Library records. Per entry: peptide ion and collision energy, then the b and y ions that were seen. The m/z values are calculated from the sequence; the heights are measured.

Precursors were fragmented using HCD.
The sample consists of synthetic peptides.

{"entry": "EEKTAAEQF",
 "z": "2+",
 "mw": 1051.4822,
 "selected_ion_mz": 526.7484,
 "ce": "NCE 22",
 "peak_list": [[166.086, 1000, "y1"], [259.092, 50, "b2"], [280.140, 40, "b5++"], [294.145, 300, "y2"], [380.180, 50, "b7++"], [423.187, 120, "y3"], [444.209, 580, "b8++"], [494.225, 50, "y4"], [559.272, 50, "b5"], [630.309, 100, "b6"], [666.309, 60, "y6"], [759.352, 270, "b7"], [794.404, 140, "y7"], [887.411, 500, "b8"]]}

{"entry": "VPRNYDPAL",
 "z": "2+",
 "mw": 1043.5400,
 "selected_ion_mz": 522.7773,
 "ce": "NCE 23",
 "peak_list": [[132.102, 170, "y1"], [203.139, 50, "y2"], [300.192, 600, "y3"], [373.185, 190, "b6++"], [415.219, 40, "y4"], [421.711, 600, "b7++"], [457.230, 900, "b8++"], [473.243, 120, "y8++"], [630.336, 60, "b5"], [745.363, 1000, "b6"], [842.416, 60, "b7"], [848.426, 30, "y7"], [913.453, 400, "b8"], [945.479, 70, "y8"]]}

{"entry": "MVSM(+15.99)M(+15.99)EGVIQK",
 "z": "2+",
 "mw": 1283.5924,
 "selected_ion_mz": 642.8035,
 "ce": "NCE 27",
 "peak_list": [[147.113, 650, "y1"], [275.171, 890, "y2"], [318.148, 550, "b3"], [388.255, 950, "y3"], [465.184, 300, "b4"], [484.233, 210, "y8++"], [487.324, 130, "y4"], [544.345, 520, "y5"], [673.388, 280, "y6"], [741.262, 90, "b6"], [798.283, 100, "b7"], [820.423, 760, "y7"], [897.352, 460, "b8"], [967.459, 1000, "y8"], [1010.436, 300, "b9"], [1138.494, 130, "b10"]]}

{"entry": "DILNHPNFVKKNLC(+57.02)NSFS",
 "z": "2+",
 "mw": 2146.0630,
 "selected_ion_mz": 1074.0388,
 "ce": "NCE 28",
 "peak_list": [[229.118, 200, "b2"], [342.202, 200, "b3"], [456.245, 200, "b4"], [593.304, 1000, "b5"], [614.224, 200, "y5"], [777.890, 200, "y13++"], [846.420, 300, "y14++"], [847.446, 300, "b14++"], [903.441, 200, "y15++"], [904.467, 400, "b15++"], [947.983, 300, "b16++"], [951.468, 200, "b8"], [959.983, 200, "y16++"], [969.446, 300, "y8"], [1016.525, 200, "y17++"], [1021.517, 700, "b17++"], [1050.537, 300, "b9"], [1097.541, 200, "y9"], [1178.632, 100, "b10"], [1554.773, 100, "y13"]]}

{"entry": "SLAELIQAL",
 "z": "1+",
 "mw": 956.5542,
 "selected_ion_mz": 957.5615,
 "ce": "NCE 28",
 "peak_list": [[132.102, 40, "y1"], [201.123, 100, "b2"], [272.160, 100, "b3"], [331.198, 170, "y3"], [401.203, 510, "b4"], [444.282, 110, "y4"], [514.287, 1000, "b5"], [627.371, 340, "b6"], [755.430, 150, "b7"], [826.467, 300, "b8"]]}

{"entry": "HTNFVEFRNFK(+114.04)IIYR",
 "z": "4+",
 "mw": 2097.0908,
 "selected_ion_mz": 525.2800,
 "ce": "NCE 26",
 "peak_list": [[175.119, 40, "y1"], [239.114, 20, "b2"], [282.679, 20, "y4++"], [300.150, 60, "b5++"], [338.182, 120, "y2"], [353.157, 100, "b3"], [364.672, 20, "b6++"], [451.266, 290, "y3"], [457.595, 30, "y9+++"], [477.282, 20, "y6++"], [500.225, 600, "b4"], [500.609, 20, "y10+++"], [512.257, 60, "b11+++"], [564.350, 340, "y4"], [573.278, 20, "b9++"], [599.294, 90, "b5"], [612.354, 60, "y8++"], [646.812, 100, "b10++"], [685.888, 270, "y9++"], [728.336, 30, "b6"], [750.410, 1000, "y10++"], [767.881, 120, "b11++"], [799.944, 60, "y11++"], [824.423, 50, "b12++"]]}

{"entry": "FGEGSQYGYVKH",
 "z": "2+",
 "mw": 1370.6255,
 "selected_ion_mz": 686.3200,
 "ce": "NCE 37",
 "peak_list": [[156.077, 1000, "y1"], [205.097, 400, "b2"], [284.172, 280, "y2"], [334.140, 80, "b3"], [383.240, 120, "y3"], [391.161, 60, "b4"], [478.193, 10, "b5"], [491.243, 20, "y8++"], [519.754, 30, "y9++"], [546.303, 60, "y4"], [603.325, 210, "y5"], [606.252, 20, "b6"], [612.786, 20, "y11++"], [766.388, 200, "y6"], [894.447, 20, "y7"], [981.479, 50, "y8"], [1038.500, 130, "y9"], [1167.543, 30, "y10"], [1224.564, 60, "y11"]]}

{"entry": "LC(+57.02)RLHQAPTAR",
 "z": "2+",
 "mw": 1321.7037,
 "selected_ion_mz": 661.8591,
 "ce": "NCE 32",
 "peak_list": [[175.119, 1000, "y1"], [246.156, 110, "y2"], [274.122, 200, "b2"], [390.709, 150, "y7++"], [404.716, 100, "b6++"], [430.223, 490, "b3"], [440.235, 290, "b7++"], [444.257, 480, "y4"], [515.294, 500, "y5"], [525.302, 370, "y9++"], [539.285, 180, "b9++"], [543.307, 170, "b4"], [574.803, 140, "b10++"], [605.317, 140, "y10++"], [643.352, 560, "y6"], [680.366, 360, "b5"], [780.411, 710, "y7"], [808.425, 330, "b6"], [879.462, 610, "b7"], [893.495, 770, "y8"], [1148.599, 440, "b10"]]}

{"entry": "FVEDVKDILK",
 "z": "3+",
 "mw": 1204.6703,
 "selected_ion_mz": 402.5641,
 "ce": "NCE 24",
 "peak_list": [[147.113, 170, "y1"], [247.144, 310, "b2"], [260.197, 50, "y2"], [308.705, 40, "y5++"], [358.239, 1000, "y6++"], [373.281, 70, "y3"], [376.187, 40, "b3"], [415.753, 100, "y7++"], [417.206, 10, "b7++"], [480.274, 810, "y8++"], [488.308, 130, "y4"], [491.214, 130, "b4"], [529.808, 730, "y9++"], [616.403, 80, "y5"], [715.471, 30, "y6"], [830.498, 50, "y7"], [946.488, 20, "b8"], [959.541, 20, "y8"]]}

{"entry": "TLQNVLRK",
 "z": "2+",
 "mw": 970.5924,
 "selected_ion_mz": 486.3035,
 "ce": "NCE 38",
 "peak_list": [[147.113, 520, "y1"], [215.139, 230, "b2"], [303.214, 120, "y2"], [315.208, 30, "y5++"], [379.238, 40, "y6++"], [416.298, 240, "y3"], [515.366, 160, "y4"], [629.409, 680, "y5"], [757.468, 1000, "y6"], [870.552, 30, "y7"]]}

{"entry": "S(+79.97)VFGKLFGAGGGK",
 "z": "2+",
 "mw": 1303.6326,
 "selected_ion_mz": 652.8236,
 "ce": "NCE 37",
 "peak_list": [[147.113, 140, "y1"], [204.134, 180, "y2"], [261.156, 200, "y3"], [267.074, 90, "b2"], [318.177, 390, "y4"], [389.214, 200, "y5"], [414.142, 40, "b3"], [417.745, 120, "y9++"], [446.236, 660, "y6"], [519.790, 410, "y11++"], [569.324, 60, "y12++"], [593.304, 1000, "y7"], [706.388, 970, "y8"], [834.483, 230, "y9"], [891.505, 900, "y10"], [1038.573, 300, "y11"], [1137.641, 10, "y12"]]}

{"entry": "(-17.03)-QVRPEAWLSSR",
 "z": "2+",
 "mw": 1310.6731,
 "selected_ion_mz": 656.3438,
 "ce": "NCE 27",
 "peak_list": [[175.119, 500, "y1"], [211.108, 80, "b2"], [262.151, 110, "y2"], [349.183, 300, "y3"], [367.209, 1000, "b3"], [462.267, 290, "y4"], [473.243, 550, "y8++"], [551.294, 80, "y9++"], [593.304, 620, "b5"], [648.346, 380, "y5"], [664.341, 170, "b6"], [719.383, 760, "y6"], [850.421, 230, "b7"], [945.479, 790, "y8"], [963.505, 380, "b8"], [1050.537, 130, "b9"], [1137.569, 240, "b10"]]}

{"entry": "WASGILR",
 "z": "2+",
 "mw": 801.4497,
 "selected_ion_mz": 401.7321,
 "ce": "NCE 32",
 "peak_list": [[175.119, 280, "y1"], [258.124, 50, "b2"], [288.203, 90, "y2"], [401.287, 60, "y3"], [458.309, 210, "y4"], [545.341, 960, "y5"], [616.378, 1000, "y6"]]}

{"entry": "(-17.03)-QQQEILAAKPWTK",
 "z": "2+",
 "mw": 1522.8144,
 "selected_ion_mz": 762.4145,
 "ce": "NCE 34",
 "peak_list": [[147.113, 70, "y1"], [240.098, 330, "b2"], [248.160, 160, "y2"], [368.156, 730, "b3"], [434.240, 70, "y3"], [457.777, 30, "y8++"], [497.199, 900, "b4"], [514.319, 20, "y9++"], [531.293, 1000, "y4"], [610.283, 250, "b5"], [642.869, 10, "y11++"], [659.388, 180, "y5"], [723.367, 70, "b6"], [730.425, 210, "y6"], [794.404, 30, "b7"], [801.462, 420, "y7"], [914.546, 500, "y8"], [1027.630, 140, "y9"], [1156.672, 70, "y10"]]}